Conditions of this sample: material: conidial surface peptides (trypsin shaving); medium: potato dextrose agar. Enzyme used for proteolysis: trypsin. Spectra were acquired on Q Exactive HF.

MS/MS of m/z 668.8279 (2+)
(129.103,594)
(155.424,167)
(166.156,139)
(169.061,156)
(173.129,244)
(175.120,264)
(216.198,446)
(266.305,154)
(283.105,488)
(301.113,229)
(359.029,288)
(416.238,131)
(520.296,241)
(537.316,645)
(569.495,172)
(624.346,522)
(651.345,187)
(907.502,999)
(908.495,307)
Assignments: y_1 (175.120) | y_5 (537.316) | y_6 (624.346) | y_9 (907.502) | b_3 (301.113) | y_5-NH3 (520.296) | b_2-H2O (169.061) | b_3-H2O (283.105)
Hits:
- EGNEPSVSPPPAR	90%
PTMs: none; Formula: C56H89N17O21; Calculated monoisotopic mass: 1335.6419 Da; Precursor mass error: -0.5 ppm; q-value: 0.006